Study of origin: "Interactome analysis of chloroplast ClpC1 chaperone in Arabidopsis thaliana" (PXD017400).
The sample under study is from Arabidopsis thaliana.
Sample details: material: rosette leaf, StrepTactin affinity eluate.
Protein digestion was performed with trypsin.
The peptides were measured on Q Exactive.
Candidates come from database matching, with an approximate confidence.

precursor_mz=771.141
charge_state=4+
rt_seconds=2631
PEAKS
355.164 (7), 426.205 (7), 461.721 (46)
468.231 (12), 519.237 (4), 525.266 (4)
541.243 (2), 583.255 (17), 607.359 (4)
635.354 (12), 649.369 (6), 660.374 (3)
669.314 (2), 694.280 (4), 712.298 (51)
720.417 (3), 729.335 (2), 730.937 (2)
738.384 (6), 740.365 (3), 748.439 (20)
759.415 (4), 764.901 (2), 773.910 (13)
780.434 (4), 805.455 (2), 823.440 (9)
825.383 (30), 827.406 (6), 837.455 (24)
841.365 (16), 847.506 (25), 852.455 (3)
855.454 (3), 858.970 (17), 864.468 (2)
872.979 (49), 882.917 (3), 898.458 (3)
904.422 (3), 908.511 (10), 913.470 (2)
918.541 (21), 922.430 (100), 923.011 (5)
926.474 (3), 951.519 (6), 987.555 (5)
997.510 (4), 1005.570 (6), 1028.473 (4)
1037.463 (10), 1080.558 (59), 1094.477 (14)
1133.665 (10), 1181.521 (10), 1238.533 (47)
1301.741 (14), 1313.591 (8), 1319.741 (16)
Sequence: VVDLAHLVASKWPGAEAVGSGDPLEDFC[Propionamide]K 0.75
Observed mass: 3080.535 Da
Marked peaks: 468.231 -> y_3, 583.255 -> y_4, 712.298 -> y_5, 825.383 -> y_6, 922.430 -> y_7, 461.721 -> y_7^2+, 1037.463 -> y_8, 519.237 -> y_8^2+, 1094.477 -> y_9, 1181.521 -> y_10, 1238.533 -> y_11, 669.314 -> y_12^2+, 635.354 -> b_6, 748.439 -> b_7, 847.506 -> b_8, 918.541 -> b_9, 1005.570 -> b_10, 1133.665 -> b_11, 1319.741 -> b_12, 660.374 -> b_12^2+, 837.455 -> b_16^2+, 872.979 -> b_17^2+, 1080.558 -> b_22^2+, 694.280 -> y_5-H2O, 904.422 -> y_7-H2O, 987.555 -> b_10-H2O, 1301.741 -> b_12-H2O, 864.468 -> b_17-NH3^2+, 607.359 -> a_6, 355.164 -> PGAE internal, 525.266 -> PGAEAV internal